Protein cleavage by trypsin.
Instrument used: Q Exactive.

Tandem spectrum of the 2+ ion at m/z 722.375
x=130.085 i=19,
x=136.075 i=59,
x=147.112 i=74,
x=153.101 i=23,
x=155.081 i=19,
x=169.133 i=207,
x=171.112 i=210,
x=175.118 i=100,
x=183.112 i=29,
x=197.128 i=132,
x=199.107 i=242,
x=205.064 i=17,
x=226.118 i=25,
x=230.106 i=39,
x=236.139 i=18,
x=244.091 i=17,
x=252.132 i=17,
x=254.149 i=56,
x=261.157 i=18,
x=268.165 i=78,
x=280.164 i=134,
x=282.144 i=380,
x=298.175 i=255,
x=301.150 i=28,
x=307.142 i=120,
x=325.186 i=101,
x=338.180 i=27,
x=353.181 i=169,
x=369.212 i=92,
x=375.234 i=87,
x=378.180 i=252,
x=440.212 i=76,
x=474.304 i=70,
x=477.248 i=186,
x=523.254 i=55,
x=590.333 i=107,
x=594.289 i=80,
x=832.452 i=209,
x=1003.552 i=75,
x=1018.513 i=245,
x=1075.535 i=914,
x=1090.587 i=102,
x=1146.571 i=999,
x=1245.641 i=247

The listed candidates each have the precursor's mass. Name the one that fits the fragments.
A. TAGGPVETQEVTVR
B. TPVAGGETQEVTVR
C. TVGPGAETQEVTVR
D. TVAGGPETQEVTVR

Option B. How many b and y ions match? 4 for A, 11 for B, 4 for C and 4 for D.

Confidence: 99%
Peak annotations: 169.13: internal PV-CO; 171.11: a2; 175.12: y1; 197.13: internal PV; 199.11: b2; 244.09: internal GGE; 268.17: internal PVA; 280.16: b3-H2O; 298.18: b3; 325.19: internal PVAG; 369.21: b4; 375.23: y3; 474.30: y4; 594.29: b7-H2O; 832.45: y7; 1018.51: y9; 1075.54: y10; 1146.57: y11; 1245.64: y12